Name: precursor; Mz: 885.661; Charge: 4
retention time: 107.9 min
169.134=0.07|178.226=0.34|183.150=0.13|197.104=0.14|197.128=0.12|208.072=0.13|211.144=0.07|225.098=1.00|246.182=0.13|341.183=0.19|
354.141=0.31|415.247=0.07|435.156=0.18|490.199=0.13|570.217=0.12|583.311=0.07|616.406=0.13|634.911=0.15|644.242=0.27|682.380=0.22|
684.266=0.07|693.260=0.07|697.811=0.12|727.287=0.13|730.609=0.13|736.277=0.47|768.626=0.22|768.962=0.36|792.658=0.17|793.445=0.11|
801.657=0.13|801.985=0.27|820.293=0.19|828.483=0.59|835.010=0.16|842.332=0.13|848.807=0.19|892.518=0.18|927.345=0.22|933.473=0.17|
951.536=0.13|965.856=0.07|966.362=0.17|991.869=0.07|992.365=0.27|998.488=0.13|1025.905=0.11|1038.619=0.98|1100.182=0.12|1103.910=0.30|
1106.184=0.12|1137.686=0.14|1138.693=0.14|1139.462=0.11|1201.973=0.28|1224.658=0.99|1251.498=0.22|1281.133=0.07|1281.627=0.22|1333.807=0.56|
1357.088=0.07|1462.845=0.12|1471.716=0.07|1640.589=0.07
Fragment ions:
* 246.18 = y2 +VK
* 616.41 = y5 +KIE
* 828.48 = y7 +PD
* 1038.62 = y9 +PL
* 1137.69 = y10 +V
* 1333.81 = y12 +PV
* 1462.85 = y13 +E
* 1281.13 = y23^2
* 225.10 = b2 +SH
* 354.14 = b3 +E
* 570.22 = b5 +TD
* 684.27 = b7 +GG
* 842.33 = b9 +SA
* 490.20 = b10^2 +H
* 820.29 = b16^2
* 848.81 = b17^2 +G
* 965.86 = b19^2 +PH
* 644.24 = b19^3
* 693.26 = b20^3 +F
* 1103.91 = b21^2 +E
* 736.28 = b21^3
* 768.63 = b22^3 +P
* 1201.97 = b23^2 +V
* 801.66 = b23^3
* 1251.50 = b24^2 +V
* 197.10 = a2
* 169.13 = int PV-CO
* 183.15 = int PL-CO
* 197.13 = int PV
* 211.14 = int PL
* 341.18 = int PDK
* 583.31 = int PDKIE
* 682.38 = int PDKIEV
* 768.96 = b22^3 13C
* 801.99 = b23^3 13C
* 1138.69 = y10 13C
* 1281.63 = y23^2 13C
Interpretation: SHETDGGSAHGDEEDDGPHFEPVVPLPDKIEVK
Conf.: firm
PTMs: none | Elemental formula: C152H227N41O57 | Share of listed intensity explained: 65% | Bond coverage: 17 of 32 | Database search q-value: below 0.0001 | Protein match: E3 SUMO-protein ligase RanBP2 (Ranbp2, Q9ERU9) | Observed mass: 3538.615 Da | Stretches of unproven order: S1-H2, T4-D5, S8-A9, G11-D16, P18-H19, P25-L26, P27-D28, K29-E31, V32-K33

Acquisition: Organism(s): Mus musculus. The study asks how Fgf/Erk signalling inhibition in mouse trophoblast stem cells turns the repressor Erf into a partner of the NCoR1/2 co-repressor complex to drive differentiation. Flag-tagged Erf or Tbl1x was pulled down from nuclear extracts of PD0325901-treated cells and interactors were identified by mass spectrometry. These two runs are Tbl1x-3xFlag pull-downs after PD treatment. Anti-FLAG M2 co-immunoprecipitation from nuclear extracts of Tbl1x-3xFlag trophoblast stem cells; on-bead trypsin/LysC digestion; nano RSLC coupled to Orbitrap Fusion Lumos or Q Exactive HF. The sample: strain: TSGFP trophoblast stem cell line; material: trophoblast stem cells; genotype: Tbl1x-3xFlag overexpression; treatment: PD0325901; dose: 3 µM; extract: anti-FLAG co-immunoprecipitation of nuclear extract, on-bead digest; method: Orbitrap Fusion Lumos. The sample was digested using trypsin. Dissociation method: HCD.